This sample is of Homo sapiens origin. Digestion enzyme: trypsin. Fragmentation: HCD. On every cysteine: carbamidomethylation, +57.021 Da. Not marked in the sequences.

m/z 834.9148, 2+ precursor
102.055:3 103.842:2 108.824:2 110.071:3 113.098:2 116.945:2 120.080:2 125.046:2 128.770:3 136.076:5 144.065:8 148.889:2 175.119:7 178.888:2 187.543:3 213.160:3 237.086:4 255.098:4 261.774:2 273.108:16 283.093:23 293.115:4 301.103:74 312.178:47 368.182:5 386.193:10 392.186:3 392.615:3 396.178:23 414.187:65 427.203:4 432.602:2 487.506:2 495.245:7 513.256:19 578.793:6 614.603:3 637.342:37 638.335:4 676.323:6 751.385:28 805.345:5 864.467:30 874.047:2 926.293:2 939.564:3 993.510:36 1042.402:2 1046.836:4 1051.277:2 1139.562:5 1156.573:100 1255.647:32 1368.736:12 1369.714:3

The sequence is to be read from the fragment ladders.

For precursor m/z 834.9148 and charge 2+: neutral mass 1667.815 Da.

y series | from C-terminus | start H2O + H+ (19.018):
y1 175.119: +156.101 = R
y2 312.178: +137.059 = H
y3 427.203: +115.025 = D
y5 637.342: +210.139 = perhaps L/I + P (order unknown)
y6 751.385: +114.043 = N
y7 864.467: +113.082 = L/I
y8 993.510: +129.043 = E
y9 1156.573: +163.063 = Y
y10 1255.647: +99.074 = V
y11 1368.736: +113.089 = L/I
Interval from the last y ion to the full peptide (MH+): 300.09 = an unread stretch

b ladder as read from the N-terminus, with a proton (1.007) as the base:
b 301.103: +300.096 = an unread stretch
b 414.187: +113.084 = L/I
b 513.256: +99.069 = V
b 676.323: +163.067 = Y

So far the sequence reads {300.096}LVYELN{210.139}DHR, with masses in place of the unread parts. L stands for leucine or isoleucine, which have the same mass.

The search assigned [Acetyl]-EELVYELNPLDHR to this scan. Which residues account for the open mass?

- [Acetyl]-EE: calculated 300.096, observed 300.096
- PL: calculated 210.137, observed 210.139
Total: 1667.816 Da calculated, 1667.815 Da from the precursor.

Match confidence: 99%
Assignments: y1 at 175.119 | y2 at 312.178 | y3 at 427.203 | y5 at 637.342 | y6 at 751.385 | y7 at 864.467 | y8 at 993.510 | y9 at 1156.573 | y9 2+ at 578.793 | y10 at 1255.647 | y11 at 1368.736 | b2 at 301.103 | b3 at 414.187 | b4 at 513.256 | b5 at 676.323 | y9-NH3 at 1139.562 | b2-H2O at 283.093 | b3-H2O at 396.178 | b4-H2O at 495.245 | a1 at 144.065 | a2 at 273.108 | a3 at 386.193 | LV internal at 213.160 | YE internal at 293.115 | immonium E at 102.055 | immonium H at 110.071 | immonium Y at 136.076